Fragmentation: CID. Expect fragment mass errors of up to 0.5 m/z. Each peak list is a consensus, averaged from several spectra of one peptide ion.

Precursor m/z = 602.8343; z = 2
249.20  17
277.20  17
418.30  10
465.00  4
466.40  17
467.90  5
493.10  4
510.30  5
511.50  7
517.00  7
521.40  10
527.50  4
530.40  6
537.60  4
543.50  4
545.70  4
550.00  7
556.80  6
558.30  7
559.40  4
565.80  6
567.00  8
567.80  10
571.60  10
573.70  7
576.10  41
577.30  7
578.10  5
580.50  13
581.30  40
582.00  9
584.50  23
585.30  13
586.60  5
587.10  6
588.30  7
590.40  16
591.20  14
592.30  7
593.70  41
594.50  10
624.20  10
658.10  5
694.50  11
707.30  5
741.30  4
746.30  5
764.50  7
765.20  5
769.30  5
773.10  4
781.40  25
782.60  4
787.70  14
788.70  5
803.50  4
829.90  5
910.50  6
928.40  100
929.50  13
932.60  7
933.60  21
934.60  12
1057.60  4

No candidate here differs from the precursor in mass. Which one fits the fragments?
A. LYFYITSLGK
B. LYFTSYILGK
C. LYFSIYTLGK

Best fit: C

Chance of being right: 0.99
Peak annotations:
y4: 418.30
y5: 581.30
y6: 694.50
y7: 781.40
y8: 928.40
b2: 277.20
b5: 624.20
y7-NH3: 764.50
y8-H2O: 910.50
b4-H2O: 493.10
b6-H2O: 769.30
a2: 249.20
precursor-H2O²⁺: 593.70
y7+i: 782.60
y8+i: 929.50